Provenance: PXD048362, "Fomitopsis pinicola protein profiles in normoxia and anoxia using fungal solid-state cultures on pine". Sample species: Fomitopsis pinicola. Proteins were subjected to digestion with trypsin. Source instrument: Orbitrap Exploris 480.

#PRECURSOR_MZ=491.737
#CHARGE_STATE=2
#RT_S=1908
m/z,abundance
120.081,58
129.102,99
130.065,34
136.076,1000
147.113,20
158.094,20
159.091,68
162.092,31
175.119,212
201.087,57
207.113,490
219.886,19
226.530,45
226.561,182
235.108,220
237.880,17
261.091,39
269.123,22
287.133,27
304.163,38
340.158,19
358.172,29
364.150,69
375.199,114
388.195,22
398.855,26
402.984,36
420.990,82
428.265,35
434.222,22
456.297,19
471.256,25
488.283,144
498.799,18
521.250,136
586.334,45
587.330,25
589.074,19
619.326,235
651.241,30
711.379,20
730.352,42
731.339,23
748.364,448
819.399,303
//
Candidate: YAEMLAER [almost certain]
PTMs: none
Molecular formula: C42H67N11O14S
Calculated monoisotopic mass: 981.4590 Da
Share of listed intensity explained: 75%
Precursor neutral mass: 981.459 Da
Matched peaks:
Imm-Y: 136.076
y(1)-NH3: 158.094
y(1): 175.119
AE internal: 201.087
a(2): 207.113
b(2): 235.108
EM internal: 261.091
y(2)-NH3: 287.133
y(2): 304.163
y(3)-NH3: 358.172
b(3): 364.150
y(3): 375.199
y(4)-NH3: 471.256
y(4): 488.283
y(5): 619.326
y(6)-H2O: 730.352
y(6)-NH3: 731.339
y(6): 748.364
y(7): 819.399